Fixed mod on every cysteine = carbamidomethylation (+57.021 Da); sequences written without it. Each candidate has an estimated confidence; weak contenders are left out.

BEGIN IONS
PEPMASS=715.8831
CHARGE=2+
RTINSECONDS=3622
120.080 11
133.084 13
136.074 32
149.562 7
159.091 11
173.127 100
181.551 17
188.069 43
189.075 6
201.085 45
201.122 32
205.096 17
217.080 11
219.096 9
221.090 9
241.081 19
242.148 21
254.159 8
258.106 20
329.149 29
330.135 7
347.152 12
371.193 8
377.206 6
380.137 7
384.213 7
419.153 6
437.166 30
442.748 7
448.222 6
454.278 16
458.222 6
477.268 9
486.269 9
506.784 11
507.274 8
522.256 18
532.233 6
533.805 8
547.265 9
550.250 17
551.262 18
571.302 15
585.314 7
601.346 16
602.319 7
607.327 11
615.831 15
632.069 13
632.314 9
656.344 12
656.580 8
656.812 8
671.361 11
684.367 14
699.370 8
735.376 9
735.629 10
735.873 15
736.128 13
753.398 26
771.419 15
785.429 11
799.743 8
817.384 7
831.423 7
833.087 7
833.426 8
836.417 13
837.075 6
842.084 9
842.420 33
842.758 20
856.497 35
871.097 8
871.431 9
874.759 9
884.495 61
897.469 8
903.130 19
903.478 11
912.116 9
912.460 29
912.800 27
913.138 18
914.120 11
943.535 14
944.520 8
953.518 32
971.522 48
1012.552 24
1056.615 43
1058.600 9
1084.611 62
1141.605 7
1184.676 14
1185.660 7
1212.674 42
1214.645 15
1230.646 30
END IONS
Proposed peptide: SLPRFPSVSLQEA
Match probability: 0.99
PTMs: none | Bond coverage: 9 of 12 | Taxon: Homo sapiens | Neutral mass: 1429.752 Da
Explained peaks: 120.08: F immonium | 173.13: a2 | 201.09: y2-H2O | 201.12: b2 | 219.10: y2 | 329.15: y3-H2O | 330.14: y3-NH3 | 347.15: y3 | 371.19: LQE internal | 384.21: b7-H2O++ | 442.75: b8++ | 454.28: b4 | 458.22: SLQE internal | 477.27: b9-H2O++ | 486.27: b9++ | 533.81: b10-H2O++ | 547.27: y5 | 585.31: PRFPS internal | 601.35: b5 | 615.83: y11++ | 671.36: b12++ | 785.43: b7 | 856.50: a8 | 884.50: b8 | 943.54: a9 | 953.52: b9-H2O | 971.52: b9 | 1056.62: a10 | 1084.61: b10 | 1184.68: a11 | 1212.67: b11 | 1230.65: y11

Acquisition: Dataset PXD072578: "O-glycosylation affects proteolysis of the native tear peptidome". Sample source (organism): Homo sapiens. Tear proteins reduced (DTT) and alkylated (IAA), passed through 10 kDa filter; filtrate peptides desalted on Strata-X SPE; nanoLC on Ultimate3000 with Orbitrap Eclipse, HCD-product-dependent ETD/EThcD; Byonic search. The sample: material: tear fluid; extract: endogenous peptides (10 kDa filtrate). Which protease was used? None; the peptides were measured undigested. Instrument: Orbitrap Eclipse, HCD.